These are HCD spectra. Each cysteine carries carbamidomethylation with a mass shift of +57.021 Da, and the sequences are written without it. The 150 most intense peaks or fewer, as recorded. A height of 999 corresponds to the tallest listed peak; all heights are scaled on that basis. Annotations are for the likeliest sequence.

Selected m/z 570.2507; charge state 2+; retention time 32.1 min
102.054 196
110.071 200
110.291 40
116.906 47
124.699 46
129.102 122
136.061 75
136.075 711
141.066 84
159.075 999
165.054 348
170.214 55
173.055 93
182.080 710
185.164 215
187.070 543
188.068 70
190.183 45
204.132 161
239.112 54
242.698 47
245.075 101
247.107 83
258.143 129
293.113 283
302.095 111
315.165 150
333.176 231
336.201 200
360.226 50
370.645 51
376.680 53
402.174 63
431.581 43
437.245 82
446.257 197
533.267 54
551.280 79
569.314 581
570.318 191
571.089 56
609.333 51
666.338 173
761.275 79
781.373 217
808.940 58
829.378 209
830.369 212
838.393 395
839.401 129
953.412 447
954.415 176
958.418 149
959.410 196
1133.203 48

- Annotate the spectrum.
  {"204.13": "y2 +GK", "333.18": "y3 +E", "446.26": "y4 +I", "666.34": "y6 +GY", "781.37": "y7 +N(deam)", "838.39": "y8 +G", "953.41": "y9 +D", "187.07": "b2 +DA", "302.10": "b3 +D", "129.10": "y1-H2O", "315.17": "y3-H2O", "159.08": "a2", "173.06": "int DG", "102.05": "imm E", "136.08": "imm Y", "839.40": "y8 iso1", "954.42": "y9 iso1"}

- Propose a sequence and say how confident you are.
  DADGN(deam)GYIEGK
Confidence in the match: fairly confident, 90%

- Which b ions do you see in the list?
  b2 and b3.

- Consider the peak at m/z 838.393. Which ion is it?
  m/z 838.393 corresponds to y8, i.e. the last 8 residues (GNGYIEGK), charge 1+.